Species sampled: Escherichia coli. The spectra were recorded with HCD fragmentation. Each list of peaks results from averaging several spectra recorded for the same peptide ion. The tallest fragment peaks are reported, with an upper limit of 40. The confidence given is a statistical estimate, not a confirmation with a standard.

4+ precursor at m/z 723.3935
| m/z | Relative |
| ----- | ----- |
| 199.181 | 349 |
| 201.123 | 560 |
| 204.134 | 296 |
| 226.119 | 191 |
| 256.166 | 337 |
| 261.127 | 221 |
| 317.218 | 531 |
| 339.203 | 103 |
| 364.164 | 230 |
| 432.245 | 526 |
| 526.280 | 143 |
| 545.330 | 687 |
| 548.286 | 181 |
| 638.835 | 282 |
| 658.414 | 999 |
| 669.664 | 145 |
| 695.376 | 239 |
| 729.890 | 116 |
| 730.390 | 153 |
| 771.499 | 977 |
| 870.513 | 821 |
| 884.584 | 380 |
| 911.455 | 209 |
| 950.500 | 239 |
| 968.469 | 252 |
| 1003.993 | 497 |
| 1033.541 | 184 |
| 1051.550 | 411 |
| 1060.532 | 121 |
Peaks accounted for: 201.123 = a2 | 204.134 = y2 | 226.119 = internal-PQ | 317.218 = y3 | 339.203 = internal-PQL | 432.245 = y4 | 526.280 = b9++ | 545.330 = y5 | 638.835 = b11++ | 658.414 = y6 | 669.664 = b18+++ | 695.376 = b12++ | 729.890 = b13-H2O++ | 730.390 = b13-H2O++ 13C | 771.499 = y7 | 884.584 = y8 | 911.455 = b16++ | 950.500 = b8 | 968.469 = b17++ | 1003.993 = b18++ | 1033.541 = b9-H2O | 1051.550 = b9 | 1060.532 = b19++
Proposed peptides:
  VEDVRHTITPQLSTEDNALLLIDLGK 0.99
Explained intensity: 79%
Backbone bonds with an ion: 13 of 25
Protein: Phosphoribosylformylglycinamidine synthase (purL, P15254)
Location: 808-833
Species: Escherichia coli
Residues the ladder does not order: V1-I8, P10-Q11, S13-D16, G25-K26